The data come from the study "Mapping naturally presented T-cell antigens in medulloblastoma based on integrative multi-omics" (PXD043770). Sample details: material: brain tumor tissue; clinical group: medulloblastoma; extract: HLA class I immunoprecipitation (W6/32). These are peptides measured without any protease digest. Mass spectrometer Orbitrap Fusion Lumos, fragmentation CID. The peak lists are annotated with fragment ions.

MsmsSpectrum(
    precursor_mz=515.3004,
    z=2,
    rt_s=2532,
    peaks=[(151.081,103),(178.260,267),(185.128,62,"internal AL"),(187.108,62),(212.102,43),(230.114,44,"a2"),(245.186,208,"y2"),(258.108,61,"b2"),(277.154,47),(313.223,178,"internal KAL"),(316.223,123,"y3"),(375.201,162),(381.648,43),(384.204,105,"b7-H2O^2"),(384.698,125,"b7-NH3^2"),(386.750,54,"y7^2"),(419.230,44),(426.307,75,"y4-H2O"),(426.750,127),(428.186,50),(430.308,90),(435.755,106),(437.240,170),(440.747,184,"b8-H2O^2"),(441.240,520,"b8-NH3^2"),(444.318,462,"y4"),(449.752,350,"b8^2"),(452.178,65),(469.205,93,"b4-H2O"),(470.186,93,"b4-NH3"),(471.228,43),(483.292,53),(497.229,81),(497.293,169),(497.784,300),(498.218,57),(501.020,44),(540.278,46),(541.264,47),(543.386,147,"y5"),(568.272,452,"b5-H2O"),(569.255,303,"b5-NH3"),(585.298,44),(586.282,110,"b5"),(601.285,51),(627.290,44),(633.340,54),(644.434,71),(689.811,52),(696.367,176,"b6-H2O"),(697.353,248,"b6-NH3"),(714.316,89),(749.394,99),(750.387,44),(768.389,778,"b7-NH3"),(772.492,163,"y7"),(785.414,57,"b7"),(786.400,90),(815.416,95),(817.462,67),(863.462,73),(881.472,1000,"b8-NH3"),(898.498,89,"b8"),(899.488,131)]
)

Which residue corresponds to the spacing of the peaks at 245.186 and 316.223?
The observed gap, 71.037, agrees with the residue mass of alanine (A), 71.037.

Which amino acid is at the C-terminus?
L/I, that is, leucine or isoleucine.

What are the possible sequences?
QETQVKALL
Est. probability: 99%